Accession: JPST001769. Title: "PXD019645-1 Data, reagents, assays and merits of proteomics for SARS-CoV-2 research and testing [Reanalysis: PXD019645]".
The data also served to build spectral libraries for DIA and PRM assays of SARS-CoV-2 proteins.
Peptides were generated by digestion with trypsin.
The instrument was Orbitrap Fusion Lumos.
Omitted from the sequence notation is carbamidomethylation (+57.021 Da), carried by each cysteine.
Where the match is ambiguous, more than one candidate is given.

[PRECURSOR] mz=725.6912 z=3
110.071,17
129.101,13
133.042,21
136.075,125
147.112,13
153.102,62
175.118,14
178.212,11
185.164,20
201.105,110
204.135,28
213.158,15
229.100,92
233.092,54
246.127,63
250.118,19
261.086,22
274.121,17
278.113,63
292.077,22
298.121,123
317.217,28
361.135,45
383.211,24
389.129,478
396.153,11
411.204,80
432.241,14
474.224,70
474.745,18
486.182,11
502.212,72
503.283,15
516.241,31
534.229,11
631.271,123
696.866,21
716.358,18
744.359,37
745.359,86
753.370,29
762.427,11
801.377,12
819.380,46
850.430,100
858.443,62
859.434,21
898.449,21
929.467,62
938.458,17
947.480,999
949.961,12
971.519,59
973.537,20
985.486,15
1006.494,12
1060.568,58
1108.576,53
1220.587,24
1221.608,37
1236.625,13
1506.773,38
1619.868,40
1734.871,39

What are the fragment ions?
175.12 y1 +R; 745.36 y7; 858.44 y8 +L; 971.52 y9 +L; 1108.58 y10 +H; 696.87 y13^2+ +GNL; 1506.77 y14 +N; 1619.87 y15 +L; 1734.87 y16 +D; 1006.49 y18^2+ +NY; 278.11 b2 +YN; 859.43 y16-NH3^2+; 261.09 b2-NH3; 250.12 a2; 110.07 imm. H; 136.08 imm. Y

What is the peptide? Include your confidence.
YNYDLNGNLHLLNPSNSAR
Match probability: 99%